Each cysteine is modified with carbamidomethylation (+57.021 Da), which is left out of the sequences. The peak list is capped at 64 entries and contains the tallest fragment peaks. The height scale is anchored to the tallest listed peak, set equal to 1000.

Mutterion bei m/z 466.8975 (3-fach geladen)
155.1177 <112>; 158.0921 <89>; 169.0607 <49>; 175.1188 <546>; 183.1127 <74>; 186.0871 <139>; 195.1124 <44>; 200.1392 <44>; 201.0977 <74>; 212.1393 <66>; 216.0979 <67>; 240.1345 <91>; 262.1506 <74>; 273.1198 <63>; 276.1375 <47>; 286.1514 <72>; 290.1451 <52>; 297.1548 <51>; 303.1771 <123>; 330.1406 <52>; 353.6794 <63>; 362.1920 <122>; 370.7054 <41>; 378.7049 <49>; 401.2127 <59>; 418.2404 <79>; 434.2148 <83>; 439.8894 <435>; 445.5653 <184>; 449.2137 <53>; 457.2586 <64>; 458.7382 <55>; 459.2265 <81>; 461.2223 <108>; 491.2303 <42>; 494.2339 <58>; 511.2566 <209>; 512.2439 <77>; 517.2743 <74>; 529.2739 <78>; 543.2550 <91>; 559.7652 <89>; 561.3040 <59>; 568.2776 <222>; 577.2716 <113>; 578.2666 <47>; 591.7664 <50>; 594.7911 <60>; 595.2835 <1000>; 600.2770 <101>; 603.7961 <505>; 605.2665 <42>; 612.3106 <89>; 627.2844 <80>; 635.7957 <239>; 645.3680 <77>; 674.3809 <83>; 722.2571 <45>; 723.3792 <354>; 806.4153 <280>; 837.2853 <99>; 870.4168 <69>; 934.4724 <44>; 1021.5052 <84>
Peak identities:
  175.1188 y1
  303.1771 y2
  595.2835 y4
  723.3792 y5
  362.1920 y5 2+
  870.4168 y6
  543.2550 y8 2+
  600.2770 y9 2+
  635.7957 y10 2+
  200.1392 b2
  401.2127 b4
  529.2739 b5
  158.0921 y1-NH3
  286.1514 y2-NH3
  449.2137 y3-NH3
  577.2716 y4-H2O
  353.6794 y5-NH3 2+
  806.4153 y6-CH4SO
  934.4724 y7-CH4SO
  491.2303 y7-NH3 2+
  1021.5052 y8-CH4SO
  568.2776 y9-CH4SO 2+
  591.7664 y9-NH3 2+
  603.7961 y10-CH4SO 2+
  627.2844 y10-NH3 2+
  183.1127 b2-NH3
  297.1548 b3-NH3
  511.2566 b5-H2O
  512.2439 b5-NH3
  612.3106 b6-CH4SO
  330.1406 b6-NH3 2+
  445.5653 prec-CH4SO 3+
  461.2223 prec-NH3 3+
  186.0871 int(AN)
  216.0979 int(SQ)
  273.1198 int(ANS)
  276.1375 int(M(ox)K)
Proposed sequence: KANSQM(ox)KEYQR (prob. 99%)
PTMs: oxidation on M6
Monoisotopic mass: 1397.6721 Da
Order not fixed by the main ion series: E8-Y9

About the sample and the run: Organisms in this study: Homo sapiens and Doryteuthis pealeii. For digestion, trypsin was used. Instrument used: Orbitrap Exploris 480. Fragmentation used: HCD.